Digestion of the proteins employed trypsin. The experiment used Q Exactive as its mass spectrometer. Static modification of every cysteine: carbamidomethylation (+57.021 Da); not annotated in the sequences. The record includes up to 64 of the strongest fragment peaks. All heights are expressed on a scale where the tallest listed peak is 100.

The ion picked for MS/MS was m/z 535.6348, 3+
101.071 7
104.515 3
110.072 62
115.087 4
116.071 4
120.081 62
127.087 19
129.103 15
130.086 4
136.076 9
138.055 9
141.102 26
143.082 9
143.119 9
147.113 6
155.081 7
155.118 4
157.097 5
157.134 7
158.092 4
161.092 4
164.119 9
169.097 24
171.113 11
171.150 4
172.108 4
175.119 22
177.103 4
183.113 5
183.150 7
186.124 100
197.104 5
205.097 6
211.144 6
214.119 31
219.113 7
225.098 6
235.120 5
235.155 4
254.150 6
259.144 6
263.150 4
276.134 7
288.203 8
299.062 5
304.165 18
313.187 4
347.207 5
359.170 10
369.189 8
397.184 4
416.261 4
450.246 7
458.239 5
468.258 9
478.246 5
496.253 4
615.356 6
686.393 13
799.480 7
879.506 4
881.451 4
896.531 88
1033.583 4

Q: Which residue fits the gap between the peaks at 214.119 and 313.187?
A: The distance between the peaks is 99.068, which fits the residue mass of valine (V), 99.068.

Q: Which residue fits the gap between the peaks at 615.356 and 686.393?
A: They sit 71.037 apart, and that matches alanine (A) (residue mass 71.037).

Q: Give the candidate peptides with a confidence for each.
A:
#1 NVVATSHPLAAQAGLR | 99%

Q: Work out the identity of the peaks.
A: 175.12 = y(1) +R | 288.20 = y(2) +L | 416.26 = y(4) +AG | 615.36 = y(6) +AQ | 686.39 = y(7) +A | 799.48 = y(8) +L | 896.53 = y(9) +P | 1033.58 = y(10) +H | 214.12 = b(2) +NV | 313.19 = b(3) +V | 158.09 = y(1)-NH3 | 879.51 = y(9)-NH3 | 186.12 = a(2) | 115.09 = internal-AA-CO | 143.08 = internal-AA | 143.12 = internal-VA-CO | 171.11 = internal-VA | 183.15 = internal-PL-CO | 197.10 = internal-SH-CO | 211.14 = internal-PL | 225.10 = internal-SH | 235.12 = internal-HP | 397.18 = internal-ATSH | 101.07 = Imm-Q | 110.07 = Imm-H

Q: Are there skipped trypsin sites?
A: No.

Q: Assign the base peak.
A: Identity of m/z 186.124: a(2) - the first 2 residues (NV), charge 1+, minus CO.

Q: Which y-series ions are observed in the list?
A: y1, y2, y4, y6, y7, y8, y9 and y10.